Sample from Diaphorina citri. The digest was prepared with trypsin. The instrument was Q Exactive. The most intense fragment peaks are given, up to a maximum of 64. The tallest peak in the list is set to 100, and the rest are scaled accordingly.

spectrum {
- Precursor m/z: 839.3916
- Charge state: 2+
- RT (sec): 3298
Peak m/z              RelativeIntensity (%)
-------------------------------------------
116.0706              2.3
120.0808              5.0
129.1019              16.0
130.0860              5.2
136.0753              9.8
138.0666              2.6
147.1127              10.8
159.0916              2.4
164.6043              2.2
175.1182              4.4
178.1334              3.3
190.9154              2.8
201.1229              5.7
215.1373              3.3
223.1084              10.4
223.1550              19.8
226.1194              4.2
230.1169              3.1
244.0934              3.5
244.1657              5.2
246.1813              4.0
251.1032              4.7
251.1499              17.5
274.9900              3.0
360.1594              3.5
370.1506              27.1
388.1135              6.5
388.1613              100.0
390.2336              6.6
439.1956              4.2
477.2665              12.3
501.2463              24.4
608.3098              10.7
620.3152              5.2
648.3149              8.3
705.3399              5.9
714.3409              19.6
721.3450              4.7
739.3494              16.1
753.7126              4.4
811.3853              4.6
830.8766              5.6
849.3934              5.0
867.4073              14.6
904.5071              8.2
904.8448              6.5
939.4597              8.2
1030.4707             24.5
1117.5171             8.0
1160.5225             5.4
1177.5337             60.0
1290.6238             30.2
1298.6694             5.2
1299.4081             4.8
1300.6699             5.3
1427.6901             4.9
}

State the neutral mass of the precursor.
1676.769 Da, obtained as 2 × (m/z − 1.00728).

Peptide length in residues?
Length: 14 residues.

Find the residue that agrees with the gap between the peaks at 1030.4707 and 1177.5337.
The peaks are 147.0630 apart, matching phenylalanine (F) with residue mass 147.0684.

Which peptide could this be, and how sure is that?
1. SYHIFYQMMSGSVK, probability 99%

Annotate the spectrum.
120.0808 [imm(F)] | 129.1019 [y1-H2O] | 130.0860 [y1-NH3] | 136.0753 [imm(Y)] | 147.1127 [y1] | 223.1084 [a2] | 223.1550 [int. HI-CO] | 246.1813 [y2] | 251.1032 [b2] | 251.1499 [int. HI] | 370.1506 [b3-H2O] | 388.1613 [b3] | 390.2336 [y4] | 439.1956 [int. FYQ] | 477.2665 [y5] | 501.2463 [b4] | 608.3098 [y6] | 620.3152 [a5] | 648.3149 [b5] | 705.3399 [y12-H2O^2+] | 714.3409 [y12^2+] | 721.3450 [y7-H2O] | 739.3494 [y7] | 811.3853 [b6] | 830.8766 [precursor-NH3^2+] | 849.3934 [y8-H2O] | 867.4073 [y8] | 1030.4707 [y9] | 1160.5225 [y10-NH3] | 1177.5337 [y10] | 1290.6238 [y11] | 1427.6901 [y12]

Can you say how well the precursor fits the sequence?
Compared with the calculated m/z (839.3918), the error amounts to -0.3 ppm.

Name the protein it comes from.
Myosin heavy chain, muscle-like isoform X2 (LOC103524328, A0A3Q0JLG5), residues 282 to 295; it is shared, with other genes numbering 1.